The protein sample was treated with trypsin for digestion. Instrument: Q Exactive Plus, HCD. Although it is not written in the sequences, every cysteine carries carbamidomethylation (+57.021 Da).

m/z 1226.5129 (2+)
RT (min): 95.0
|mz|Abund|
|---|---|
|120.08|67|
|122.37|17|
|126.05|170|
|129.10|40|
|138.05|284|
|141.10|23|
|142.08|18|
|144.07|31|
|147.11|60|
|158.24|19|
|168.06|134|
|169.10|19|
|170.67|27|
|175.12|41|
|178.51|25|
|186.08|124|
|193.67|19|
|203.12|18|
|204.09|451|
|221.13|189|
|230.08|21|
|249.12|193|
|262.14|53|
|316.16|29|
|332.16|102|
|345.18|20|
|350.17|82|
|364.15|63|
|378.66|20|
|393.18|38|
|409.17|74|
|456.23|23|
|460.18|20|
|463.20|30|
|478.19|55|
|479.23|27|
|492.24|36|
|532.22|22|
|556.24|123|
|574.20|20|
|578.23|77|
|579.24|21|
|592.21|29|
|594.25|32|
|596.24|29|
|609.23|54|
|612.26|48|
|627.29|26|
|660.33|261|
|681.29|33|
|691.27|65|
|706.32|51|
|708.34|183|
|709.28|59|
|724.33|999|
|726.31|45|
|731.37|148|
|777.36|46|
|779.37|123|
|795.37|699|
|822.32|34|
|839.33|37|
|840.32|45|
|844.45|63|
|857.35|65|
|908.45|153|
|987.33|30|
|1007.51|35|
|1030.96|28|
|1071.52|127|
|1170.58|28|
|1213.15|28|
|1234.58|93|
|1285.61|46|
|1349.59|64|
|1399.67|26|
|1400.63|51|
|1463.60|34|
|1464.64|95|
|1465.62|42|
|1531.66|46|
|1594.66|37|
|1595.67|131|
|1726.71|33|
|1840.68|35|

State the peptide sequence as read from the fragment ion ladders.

The precursor m/z of 1226.5129 at charge 2+ translates to a neutral mass of 2451.011 Da.

y-ion series, C-terminus onward, starting at 19.018 (water plus a proton):
y1 147.11: +128.09 = K
y2 262.14: +115.03 = D
y3 409.17: +147.03 = M(+15.99)
y4 556.24: +147.07 = F
y6 724.33: +168.09 = possibly A + P
y7 795.37: +71.04 = A
y8 908.45: +113.08 = L/I
y9 1071.52: +163.07 = Y
y10 1234.58: +163.06 = Y
y11 1349.59: +115.01 = D
y13 1595.67: +246.08 = possibly D + M
y14 1726.71: +131.04 = M
From the last y ion to the whole peptide (MH+): 725.31 = an unread stretch

b ladder, read from the N-terminal end, beginning with a proton (1.007):
b2 249.12: +248.11 = possibly F + T
b3 350.17: +101.05 = T
b5 612.26: +262.09 = possibly D + F, or M + M
b6 726.31: +114.05 = N
b7 857.35: +131.04 = M

These singly charged ions give only part of the sequence: (248.11 Da)T(262.09 Da)NM(246.08 Da)DYYLA(168.09 Da)FM[Oxidation]DK. L is written for L/I.

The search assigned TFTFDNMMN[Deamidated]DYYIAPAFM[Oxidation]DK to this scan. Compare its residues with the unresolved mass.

248.11 Da is TF, whose residues add up to 248.116.
262.09 Da is FD, whose residues add up to 262.095.
246.08 Da is MN[Deamidated], whose residues add up to 246.067.
168.09 Da is PA, whose residues add up to 168.090.
The peptide's calculated mass is 2451.011 Da.

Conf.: 0.99
Explained peaks:
| m/z | ion |
|---|---|
| 724.33 | y6 |
| 795.37 | y7 |
| 660.33 | y6-CH4SO |
| 249.12 | b2 |
| 221.13 | a2 |
| 908.45 | y8 |
| 731.37 | y7-CH4SO |
| 1595.67 | y13 |
| 1071.52 | y9 |
| 556.24 | y4 |
| 332.16 | b3-H2O |
| 1234.58 | y10 |
| 350.17 | b3 |
| 578.23 | internal-PAFM[Oxidation]D |
| 409.17 | y3 |
| 120.08 | F immonium |
| 857.35 | b7 |
| 1349.59 | y11 |
| 844.45 | y8-CH4SO |
| 364.15 | internal-TFD |
| 147.11 | y1 |
| 709.28 | b6-NH3 |
| 478.19 | internal-TFDN |
| 262.14 | y2 |
| 1400.63 | y12-CH4SO |
| 706.32 | y6-H2O |
| 612.26 | b5 |
| 777.36 | y7-H2O |
| 1285.61 | y11-CH4SO |
| 726.31 | b6 |
| 840.32 | b7-NH3 |
| 129.10 | y1-H2O |
| 839.33 | b7-H2O |
| 492.24 | y4-CH4SO |
| 1007.51 | y9-CH4SO |
| 1726.71 | y14 |
| 594.25 | b5-H2O |
| 463.20 | internal-PAFM[Oxidation] |
| 316.16 | internal-PAF |
| 1170.58 | y10-CH4SO |
| 479.23 | b4-H2O |
| 141.10 | internal-AP-CO |
| 230.08 | internal-DN |
| 169.10 | internal-AP |